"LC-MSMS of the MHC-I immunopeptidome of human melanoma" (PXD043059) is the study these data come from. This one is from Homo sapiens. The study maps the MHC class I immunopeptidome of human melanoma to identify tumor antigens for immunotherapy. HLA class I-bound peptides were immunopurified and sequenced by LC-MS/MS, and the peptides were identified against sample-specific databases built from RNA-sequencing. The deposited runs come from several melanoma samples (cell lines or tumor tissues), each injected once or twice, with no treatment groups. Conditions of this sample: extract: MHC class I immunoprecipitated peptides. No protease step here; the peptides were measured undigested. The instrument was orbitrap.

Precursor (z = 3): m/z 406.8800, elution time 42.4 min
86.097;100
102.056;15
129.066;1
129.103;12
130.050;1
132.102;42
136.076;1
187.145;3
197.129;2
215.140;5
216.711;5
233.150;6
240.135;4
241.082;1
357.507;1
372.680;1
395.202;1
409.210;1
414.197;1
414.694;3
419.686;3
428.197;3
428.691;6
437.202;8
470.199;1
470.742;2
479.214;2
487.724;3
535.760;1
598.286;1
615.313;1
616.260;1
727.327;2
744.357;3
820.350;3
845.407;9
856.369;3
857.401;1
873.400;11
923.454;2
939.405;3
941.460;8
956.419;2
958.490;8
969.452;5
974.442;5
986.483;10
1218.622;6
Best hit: KEKDNEELTI
Posterior probability: 0.99
Also possible: n/a
Modified residues: none
Chemical formula: C51H87N13O21
Precursor error: +3.5 ppm
Share of listed intensity explained: 78%
Bonds covered: 5 of 9
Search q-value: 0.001
Protein: La-related protein 4 (LARP4, Q71RC2)
Protein's organism: Homo sapiens
Neutral mass: 1217.618 Da
Residues whose order the peaks leave open: K1-N5
Fragment ions:
- 132.102: y1
- 233.150: y2
- 615.313: b5
- 744.357: b6
- 372.680: b6^2+
- 873.400: b7
- 437.202: b7^2+
- 986.483: b8
- 215.140: y2-H2O
- 240.135: b2-H2O
- 598.286: b5-NH3
- 727.327: b6-NH3
- 856.369: b7-NH3
- 428.197: b7-H2O^2+
- 428.691: b7-NH3^2+
- 969.452: b8-NH3
- 535.760: b9-NH3^2+
- 845.407: a7
- 958.490: a8
- 1218.622: p
- 86.097: imm L/I
- 102.056: imm E